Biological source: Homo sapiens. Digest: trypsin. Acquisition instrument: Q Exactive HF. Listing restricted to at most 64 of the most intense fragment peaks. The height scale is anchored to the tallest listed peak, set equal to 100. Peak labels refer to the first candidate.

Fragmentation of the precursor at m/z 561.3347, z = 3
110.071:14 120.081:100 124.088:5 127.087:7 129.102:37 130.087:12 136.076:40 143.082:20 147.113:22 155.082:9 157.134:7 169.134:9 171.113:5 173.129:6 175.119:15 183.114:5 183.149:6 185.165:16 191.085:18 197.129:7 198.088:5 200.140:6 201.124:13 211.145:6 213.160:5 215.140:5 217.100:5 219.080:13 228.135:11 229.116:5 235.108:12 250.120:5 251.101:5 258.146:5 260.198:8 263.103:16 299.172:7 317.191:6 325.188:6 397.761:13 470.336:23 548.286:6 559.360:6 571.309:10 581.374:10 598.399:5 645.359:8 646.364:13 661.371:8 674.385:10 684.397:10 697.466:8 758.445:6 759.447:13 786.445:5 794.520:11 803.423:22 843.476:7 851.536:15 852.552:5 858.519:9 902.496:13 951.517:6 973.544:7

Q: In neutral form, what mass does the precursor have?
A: It is 1680.982 Da, since (m/z − 1.00728) × 3 gives that value.

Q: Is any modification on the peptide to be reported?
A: None to report.

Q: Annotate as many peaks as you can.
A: 147.113 is y1 +K, 260.198 is y2 +L, 470.336 is y4 +PI, 598.399 is y5 +Q, 697.466 is y6 +V, 794.520 is y7 +P, 397.761 is y7++, 851.536 is y8 +G, 571.309 is b5, 684.397 is b6 +I, 129.102 is y1-H2O, 130.087 is y1-NH3, 581.374 is y5-NH3, 646.364 is b12-H2O++, 759.447 is b14-H2O++, 157.134 is a2, 325.188 is PVQ internal, 120.081 is immonium F

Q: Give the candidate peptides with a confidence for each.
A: IAKEEIFGPVQPILK
Confidence: 99%

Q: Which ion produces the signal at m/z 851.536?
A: The peak at m/z 851.536 belongs to y8, i.e. the last 8 residues (GPVQPILK), charge 1+.

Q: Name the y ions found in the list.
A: y1, y2, y4, y5, y6, y7 and y8.